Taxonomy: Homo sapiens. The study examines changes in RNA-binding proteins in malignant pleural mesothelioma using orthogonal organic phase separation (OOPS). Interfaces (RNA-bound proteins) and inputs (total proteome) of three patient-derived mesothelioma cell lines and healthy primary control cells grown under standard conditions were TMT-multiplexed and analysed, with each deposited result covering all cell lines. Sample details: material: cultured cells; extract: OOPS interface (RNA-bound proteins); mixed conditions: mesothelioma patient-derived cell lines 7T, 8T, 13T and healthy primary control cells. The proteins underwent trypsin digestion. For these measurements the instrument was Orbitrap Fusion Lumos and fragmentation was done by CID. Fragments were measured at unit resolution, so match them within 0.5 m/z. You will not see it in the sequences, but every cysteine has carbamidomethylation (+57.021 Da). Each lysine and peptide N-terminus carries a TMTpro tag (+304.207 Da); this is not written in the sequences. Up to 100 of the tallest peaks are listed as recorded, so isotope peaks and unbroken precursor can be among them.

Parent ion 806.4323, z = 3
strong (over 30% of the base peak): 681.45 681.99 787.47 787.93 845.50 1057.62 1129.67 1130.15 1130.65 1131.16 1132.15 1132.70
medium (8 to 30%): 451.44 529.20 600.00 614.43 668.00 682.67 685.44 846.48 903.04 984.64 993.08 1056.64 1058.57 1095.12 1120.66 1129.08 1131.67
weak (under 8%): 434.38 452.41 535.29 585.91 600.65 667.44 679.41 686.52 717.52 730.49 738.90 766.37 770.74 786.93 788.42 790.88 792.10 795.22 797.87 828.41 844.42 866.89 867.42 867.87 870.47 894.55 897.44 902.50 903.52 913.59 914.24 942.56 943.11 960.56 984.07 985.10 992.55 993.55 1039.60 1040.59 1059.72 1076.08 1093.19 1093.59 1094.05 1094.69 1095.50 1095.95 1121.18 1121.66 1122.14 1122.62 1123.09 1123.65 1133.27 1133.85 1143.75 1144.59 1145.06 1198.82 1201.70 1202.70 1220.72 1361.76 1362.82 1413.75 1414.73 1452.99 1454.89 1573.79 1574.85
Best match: ETGSSKYPNCAYK
Reliability: 99%
Competing matches: n/a
Precursor mass error: -5.3 ppm
From protein: Ribonuclease pancreatic (RNASE1, P61823)
Position in protein: 112-124
Neutral mass: 2416.275 Da
Residues whose order the peaks leave open: P8-N9
Peak labels:
451.44	y1
452.41	y1+i
529.20	y6^2
535.29	b2
600.00	b6^2
614.43	y2
679.41	b4
681.45	b7^2
685.44	y3
686.52	y3+i
766.37	b5
845.50	y4
846.48	y4+i
913.59	y10^2
992.55	y12^2
1056.64	y6
1198.82	b6
1361.76	b7
1362.82	b7+i